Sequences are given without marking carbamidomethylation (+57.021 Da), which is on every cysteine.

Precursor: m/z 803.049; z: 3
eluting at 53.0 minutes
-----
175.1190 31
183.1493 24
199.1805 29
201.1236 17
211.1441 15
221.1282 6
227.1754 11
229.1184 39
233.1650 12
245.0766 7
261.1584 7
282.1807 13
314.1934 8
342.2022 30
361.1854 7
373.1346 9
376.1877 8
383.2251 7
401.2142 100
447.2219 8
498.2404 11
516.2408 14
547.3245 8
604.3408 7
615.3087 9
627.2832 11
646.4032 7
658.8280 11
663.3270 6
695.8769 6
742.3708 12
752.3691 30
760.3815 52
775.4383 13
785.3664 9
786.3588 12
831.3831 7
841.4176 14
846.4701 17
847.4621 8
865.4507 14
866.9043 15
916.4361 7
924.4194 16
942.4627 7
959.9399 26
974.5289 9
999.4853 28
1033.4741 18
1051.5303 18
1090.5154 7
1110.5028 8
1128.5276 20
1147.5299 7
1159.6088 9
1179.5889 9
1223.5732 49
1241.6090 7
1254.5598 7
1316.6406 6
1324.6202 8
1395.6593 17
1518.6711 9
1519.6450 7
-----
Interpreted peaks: 175.1190 y1 +R; 401.2142 y3 +PE; 516.2408 y4 +D; 615.3087 y5 +V; 752.3691 y6 +H; 865.4507 y7 +I; 1051.5303 y8 +W; 1179.5889 y9 +Q; 1316.6406 y10 +H; 658.8280 y10++; 831.3831 y13++ +TED; 866.9043 y14++ +A; 924.4194 y15++ +D; 959.9399 y16++ +A; 1033.4741 y17++ +F; 1147.5299 y19++ +DL; 229.1184 b2 +ID; 342.2022 b3 +L; 201.1236 a2; 233.1650 internal LF-CO; 245.0766 internal ED; 261.1584 internal LF; 376.1877 internal DLF; 447.2219 internal DLFA
Likeliest peptide: IDLFADATEDHQWIHVDPER
Estimated confidence: 0.99
Modifications: none
Calculated mass: 2406.1240 Da
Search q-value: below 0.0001
Residues whose order the peaks leave open: T8-D10, P18-E19

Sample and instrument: Derived from Frankia alni ACN14a. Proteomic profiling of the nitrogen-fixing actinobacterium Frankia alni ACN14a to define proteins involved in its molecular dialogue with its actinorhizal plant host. Conditions of this sample: strain: ACN14a. Proteolysis was carried out with trypsin. What were the spectra measured on? Q Exactive.